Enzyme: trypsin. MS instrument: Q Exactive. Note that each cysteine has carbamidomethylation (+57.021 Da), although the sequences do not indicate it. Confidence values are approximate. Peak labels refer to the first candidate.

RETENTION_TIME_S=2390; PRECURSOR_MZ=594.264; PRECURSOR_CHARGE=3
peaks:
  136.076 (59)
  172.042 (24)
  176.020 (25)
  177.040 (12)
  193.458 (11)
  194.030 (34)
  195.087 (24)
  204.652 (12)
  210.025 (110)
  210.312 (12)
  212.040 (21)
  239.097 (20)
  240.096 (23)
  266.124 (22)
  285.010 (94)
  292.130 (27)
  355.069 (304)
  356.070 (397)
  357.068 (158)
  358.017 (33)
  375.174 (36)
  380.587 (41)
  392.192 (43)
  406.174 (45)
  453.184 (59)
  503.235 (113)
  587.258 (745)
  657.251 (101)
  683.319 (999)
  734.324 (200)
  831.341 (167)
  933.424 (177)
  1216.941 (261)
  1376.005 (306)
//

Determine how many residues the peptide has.
Length: 15 residues.

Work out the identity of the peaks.
m/z 392.192: y3
m/z 683.319: y5
m/z 195.087: b2
m/z 266.124: b3
m/z 587.258: b6
m/z 734.324: b7
m/z 375.174: y3-NH3
m/z 831.341: b8-NH3
m/z 292.130: internal YQ
m/z 406.174: internal YQN
m/z 136.076: imm(Y)

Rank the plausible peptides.
GHASYAFNSYYQNMK
Confidence in the match: confident